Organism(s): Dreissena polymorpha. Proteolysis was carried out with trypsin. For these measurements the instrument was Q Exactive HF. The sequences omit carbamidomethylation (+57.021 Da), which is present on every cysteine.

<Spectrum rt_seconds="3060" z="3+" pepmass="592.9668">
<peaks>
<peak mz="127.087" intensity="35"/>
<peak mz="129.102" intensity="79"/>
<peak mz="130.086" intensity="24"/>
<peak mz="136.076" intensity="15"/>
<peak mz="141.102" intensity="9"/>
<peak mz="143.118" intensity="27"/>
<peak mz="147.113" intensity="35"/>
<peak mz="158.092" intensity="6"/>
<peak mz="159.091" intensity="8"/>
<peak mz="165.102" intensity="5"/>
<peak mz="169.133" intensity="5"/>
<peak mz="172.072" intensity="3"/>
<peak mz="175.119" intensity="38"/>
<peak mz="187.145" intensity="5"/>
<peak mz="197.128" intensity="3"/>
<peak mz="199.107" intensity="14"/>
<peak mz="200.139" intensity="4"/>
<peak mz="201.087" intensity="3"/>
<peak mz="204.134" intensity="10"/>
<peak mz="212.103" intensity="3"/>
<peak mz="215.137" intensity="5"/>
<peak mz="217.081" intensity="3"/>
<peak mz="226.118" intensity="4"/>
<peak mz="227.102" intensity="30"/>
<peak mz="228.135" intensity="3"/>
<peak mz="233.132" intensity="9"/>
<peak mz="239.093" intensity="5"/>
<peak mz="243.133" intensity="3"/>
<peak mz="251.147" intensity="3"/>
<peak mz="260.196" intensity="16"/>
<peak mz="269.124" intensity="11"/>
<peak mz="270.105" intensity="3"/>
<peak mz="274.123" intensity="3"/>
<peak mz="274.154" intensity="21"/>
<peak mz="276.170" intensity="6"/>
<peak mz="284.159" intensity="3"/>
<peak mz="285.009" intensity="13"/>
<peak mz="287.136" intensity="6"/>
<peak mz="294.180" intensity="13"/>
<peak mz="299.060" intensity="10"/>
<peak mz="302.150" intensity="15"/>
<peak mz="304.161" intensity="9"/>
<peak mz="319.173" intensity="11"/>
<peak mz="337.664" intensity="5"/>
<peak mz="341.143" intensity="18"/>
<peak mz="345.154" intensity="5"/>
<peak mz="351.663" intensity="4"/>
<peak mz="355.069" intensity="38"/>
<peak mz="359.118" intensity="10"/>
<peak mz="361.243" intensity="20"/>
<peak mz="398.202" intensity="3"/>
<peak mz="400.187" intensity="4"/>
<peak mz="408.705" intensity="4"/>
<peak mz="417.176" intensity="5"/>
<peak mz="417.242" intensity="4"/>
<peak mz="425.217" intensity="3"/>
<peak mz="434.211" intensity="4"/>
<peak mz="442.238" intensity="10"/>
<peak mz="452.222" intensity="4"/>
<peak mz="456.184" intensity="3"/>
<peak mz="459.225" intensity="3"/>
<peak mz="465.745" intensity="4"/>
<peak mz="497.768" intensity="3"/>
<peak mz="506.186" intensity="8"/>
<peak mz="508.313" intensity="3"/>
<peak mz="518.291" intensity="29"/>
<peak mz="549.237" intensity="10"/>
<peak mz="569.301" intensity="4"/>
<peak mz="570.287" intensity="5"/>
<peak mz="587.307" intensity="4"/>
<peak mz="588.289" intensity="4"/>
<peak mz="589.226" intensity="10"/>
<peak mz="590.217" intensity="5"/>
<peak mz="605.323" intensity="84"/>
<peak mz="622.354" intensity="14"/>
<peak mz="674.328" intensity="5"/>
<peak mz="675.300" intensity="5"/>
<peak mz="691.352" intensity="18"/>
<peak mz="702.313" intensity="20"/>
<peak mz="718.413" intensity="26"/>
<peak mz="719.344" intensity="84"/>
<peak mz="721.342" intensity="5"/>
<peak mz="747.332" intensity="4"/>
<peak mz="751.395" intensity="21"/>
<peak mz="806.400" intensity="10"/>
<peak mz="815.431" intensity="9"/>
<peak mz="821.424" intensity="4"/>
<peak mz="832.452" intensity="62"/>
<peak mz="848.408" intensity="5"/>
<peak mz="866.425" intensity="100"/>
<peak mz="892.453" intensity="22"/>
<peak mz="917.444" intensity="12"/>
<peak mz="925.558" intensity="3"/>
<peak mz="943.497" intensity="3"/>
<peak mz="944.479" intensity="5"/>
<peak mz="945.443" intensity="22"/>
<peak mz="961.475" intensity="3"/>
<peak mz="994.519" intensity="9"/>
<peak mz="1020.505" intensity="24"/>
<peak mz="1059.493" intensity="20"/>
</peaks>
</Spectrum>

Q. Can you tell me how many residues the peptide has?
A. Its length is 15 residues.

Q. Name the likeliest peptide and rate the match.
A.
1. GIDRYNPENLSTLER (prob. 99%)

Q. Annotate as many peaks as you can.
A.
| m/z | ion |
|---|---|
| 719.344 | b6 |
| 605.323 | y5 |
| 832.452 | y7 |
| 175.119 | y1 |
| 518.291 | y4 |
| 143.118 | a2 |
| 718.413 | y6 |
| 945.443 | b8 |
| 702.313 | b6-NH3 |
| 1059.493 | b9 |
| 691.352 | a6 |
| 341.143 | int NPE |
| 136.076 | Imm-Y |
| 917.444 | a8 |
| 442.238 | b4 |
| 549.237 | int DRYN |
| 815.431 | y7-NH3 |
| 304.161 | y2 |
| 287.136 | y2-NH3 |
| 158.092 | y1-NH3 |
| 944.479 | y8-NH3 |
| 351.663 | b6-NH3++ |
| 417.242 | y3 |
| 400.187 | b7-NH3++ |
| 408.705 | b7++ |
| 588.289 | b5-NH3 |
| 587.307 | y5-H2O |
| 943.497 | y8-H2O |
| 425.217 | b4-NH3 |

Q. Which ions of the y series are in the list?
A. y1, y2, y3, y4, y5, y6 and y7.